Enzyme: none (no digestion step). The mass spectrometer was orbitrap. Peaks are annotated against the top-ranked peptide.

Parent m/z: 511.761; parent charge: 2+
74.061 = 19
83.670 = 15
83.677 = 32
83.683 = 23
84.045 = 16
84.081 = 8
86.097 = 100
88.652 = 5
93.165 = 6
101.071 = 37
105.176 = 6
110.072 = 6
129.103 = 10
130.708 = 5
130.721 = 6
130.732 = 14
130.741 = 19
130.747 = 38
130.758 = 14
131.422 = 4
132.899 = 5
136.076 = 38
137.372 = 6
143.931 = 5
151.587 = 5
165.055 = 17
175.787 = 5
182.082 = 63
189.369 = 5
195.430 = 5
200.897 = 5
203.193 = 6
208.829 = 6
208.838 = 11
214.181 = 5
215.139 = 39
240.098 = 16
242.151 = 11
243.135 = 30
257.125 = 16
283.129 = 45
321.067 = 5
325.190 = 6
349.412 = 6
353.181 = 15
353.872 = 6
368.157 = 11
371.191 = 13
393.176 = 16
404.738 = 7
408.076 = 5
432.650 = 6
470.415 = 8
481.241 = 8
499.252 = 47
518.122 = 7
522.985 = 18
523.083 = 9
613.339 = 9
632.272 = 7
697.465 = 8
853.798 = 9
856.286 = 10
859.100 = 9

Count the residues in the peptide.
8 residues in total.

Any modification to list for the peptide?
None.

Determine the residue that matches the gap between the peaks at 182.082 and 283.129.
The observed gap, 101.047, agrees with the residue mass of threonine (T), 101.048.

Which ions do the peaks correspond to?
182.082 -> y1, 283.129 -> y2, 243.135 -> b2, 371.191 -> b3, 499.252 -> b4, 393.176 -> y3-H2O, 353.181 -> b3-H2O, 481.241 -> b4-H2O, 215.139 -> a2, 242.151 -> int. QI, 257.125 -> int. QQ, 74.061 -> imm(T), 84.045 -> imm(E-H2O), 86.097 -> imm(L/I), 101.071 -> imm(Q), 136.076 -> imm(Y)

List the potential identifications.
IEQQIQTY (confidence 99%)

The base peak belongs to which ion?
At m/z 86.097: imm(L/I), corresponding to the immonium ion of leucine or isoleucine.